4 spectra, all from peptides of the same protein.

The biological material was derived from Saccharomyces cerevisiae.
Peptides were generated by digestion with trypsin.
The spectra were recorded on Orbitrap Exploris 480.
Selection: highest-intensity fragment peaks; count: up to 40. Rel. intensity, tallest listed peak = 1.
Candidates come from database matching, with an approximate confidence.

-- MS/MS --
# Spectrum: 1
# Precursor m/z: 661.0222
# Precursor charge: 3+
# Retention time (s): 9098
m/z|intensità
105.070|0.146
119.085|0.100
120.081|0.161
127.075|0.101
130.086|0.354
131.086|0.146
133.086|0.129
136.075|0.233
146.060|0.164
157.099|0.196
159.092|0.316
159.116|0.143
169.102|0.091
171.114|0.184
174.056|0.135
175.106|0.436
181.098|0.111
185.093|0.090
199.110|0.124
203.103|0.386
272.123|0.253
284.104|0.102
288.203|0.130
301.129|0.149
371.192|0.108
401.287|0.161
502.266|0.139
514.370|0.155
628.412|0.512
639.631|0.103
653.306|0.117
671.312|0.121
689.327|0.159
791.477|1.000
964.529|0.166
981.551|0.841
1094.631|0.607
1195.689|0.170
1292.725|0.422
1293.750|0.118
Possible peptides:
  TTSVWNPTLW(kyn)YNLLLR, 0.90
Marked peaks: {"288.203": "y2 +LR", "401.287": "y3 +L", "514.370": "y4 +L", "628.412": "y5 +N", "791.477": "y6 +Y", "981.551": "y7 +W(kyn)", "1094.631": "y8 +L", "1195.689": "y9 +T", "1292.725": "y10 +P", "203.103": "b2 +TT", "689.327": "b6", "964.529": "y7-NH3", "185.093": "b2-H2O", "272.123": "b3-H2O", "371.192": "b4-H2O", "671.312": "b6-H2O", "175.106": "a2", "301.129": "internal WN", "502.266": "internal PTLW(kyn)", "136.075": "imm Y", "159.092": "imm W"}

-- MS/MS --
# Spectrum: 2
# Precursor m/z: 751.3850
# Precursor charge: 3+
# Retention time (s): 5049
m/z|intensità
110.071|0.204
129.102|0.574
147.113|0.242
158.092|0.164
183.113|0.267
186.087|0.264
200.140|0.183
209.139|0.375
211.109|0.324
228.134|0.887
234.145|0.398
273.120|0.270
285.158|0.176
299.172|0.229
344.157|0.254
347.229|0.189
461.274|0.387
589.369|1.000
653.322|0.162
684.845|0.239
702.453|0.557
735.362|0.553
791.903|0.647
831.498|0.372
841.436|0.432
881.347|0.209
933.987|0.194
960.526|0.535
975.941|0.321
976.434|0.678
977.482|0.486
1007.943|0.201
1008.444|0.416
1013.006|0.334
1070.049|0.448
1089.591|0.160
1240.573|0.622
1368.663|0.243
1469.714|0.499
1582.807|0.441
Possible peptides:
  INASNAVITKC(triox)EEEIKNLSK, 0.90
Marked peaks: {"147.113": "y1 +K", "234.145": "y2 +S", "347.229": "y3 +L", "461.274": "y4 +N", "589.369": "y5 +K", "702.453": "y6 +I", "831.498": "y7 +E", "960.526": "y8 +E", "1089.591": "y9 +E", "1240.573": "y10 +C(triox)", "1368.663": "y11 +K", "684.845": "y11++", "1469.714": "y12 +T", "735.362": "y12++", "1582.807": "y13 +I", "791.903": "y13++", "841.436": "y14++ +V", "933.987": "y16++ +NA", "977.482": "y17++ +S", "1013.006": "y18++ +A", "1070.049": "y19++ +N", "228.134": "b2 +IN", "299.172": "b3 +A", "129.102": "y1-H2O", "211.109": "b2-NH3", "653.322": "b7-NH3", "200.140": "a2", "158.092": "internal NA-CO", "186.087": "internal NA", "273.120": "internal NAS", "285.158": "internal NAV", "344.157": "internal ASNA"}

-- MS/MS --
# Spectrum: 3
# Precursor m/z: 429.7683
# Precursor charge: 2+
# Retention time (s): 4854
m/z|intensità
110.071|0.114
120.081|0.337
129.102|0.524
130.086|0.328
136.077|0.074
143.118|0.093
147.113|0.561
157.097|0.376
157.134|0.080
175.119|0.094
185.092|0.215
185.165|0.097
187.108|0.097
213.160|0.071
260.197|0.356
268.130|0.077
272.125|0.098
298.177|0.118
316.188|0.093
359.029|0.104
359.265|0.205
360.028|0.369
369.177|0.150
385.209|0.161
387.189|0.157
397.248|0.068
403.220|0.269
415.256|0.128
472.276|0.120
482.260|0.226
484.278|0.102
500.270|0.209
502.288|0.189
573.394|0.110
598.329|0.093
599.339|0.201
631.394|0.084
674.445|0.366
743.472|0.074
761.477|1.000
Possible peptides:
  PSTTIVIK, 0.99
Marked peaks: {"147.113": "y1 +K", "260.197": "y2 +I", "359.265": "y3 +V", "573.394": "y5 +TI", "674.445": "y6 +T", "761.477": "y7 +S", "185.092": "b2 +PS", "387.189": "b4 +TT", "500.270": "b5 +I", "599.339": "b6 +V", "129.102": "y1-H2O", "130.086": "y1-NH3", "743.472": "y7-H2O", "268.130": "b3-H2O", "369.177": "b4-H2O", "482.260": "b5-H2O", "157.097": "a2", "472.276": "a5", "185.165": "internal IV-CO", "213.160": "internal IV", "298.177": "internal TTI-H2O", "316.188": "internal TTI", "403.220": "internal STTI", "415.256": "internal TTIV"}

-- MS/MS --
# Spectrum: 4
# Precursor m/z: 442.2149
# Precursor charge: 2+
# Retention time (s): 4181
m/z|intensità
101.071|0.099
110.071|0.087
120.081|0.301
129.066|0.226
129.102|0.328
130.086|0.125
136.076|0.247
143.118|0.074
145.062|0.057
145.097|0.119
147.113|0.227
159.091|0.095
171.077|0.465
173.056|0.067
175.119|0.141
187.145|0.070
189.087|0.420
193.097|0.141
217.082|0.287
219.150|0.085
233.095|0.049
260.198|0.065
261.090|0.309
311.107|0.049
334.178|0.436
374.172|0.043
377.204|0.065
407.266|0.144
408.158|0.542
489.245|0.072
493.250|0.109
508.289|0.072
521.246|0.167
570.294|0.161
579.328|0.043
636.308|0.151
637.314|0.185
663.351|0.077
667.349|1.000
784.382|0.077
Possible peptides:
  TDPM(diox)FLK, 0.90
Marked peaks: {"147.113": "y1 +K", "260.198": "y2 +L", "407.266": "y3 +F", "570.294": "y4 +M(diox)", "667.349": "y5 +P", "334.178": "y5++", "217.082": "b2 +TD", "129.102": "y1-H2O", "130.086": "y1-NH3", "189.087": "a2", "233.095": "internal PM(diox)-CO", "261.090": "internal PM(diox)", "311.107": "internal M(diox)F", "408.158": "internal PM(diox)F", "521.246": "internal PM(diox)FL", "120.081": "imm F"}

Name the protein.
Mitochondrial escape protein 2 (YME2, P32843).

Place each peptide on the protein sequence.
TTSVWNPTLWYNLLLR (86-101), PSTTIVIK (196-203), TDPMFLK (421-427), INASNAVITKCEEEIKNLSK (831-850).

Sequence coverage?
51 out of 850 residues (6%).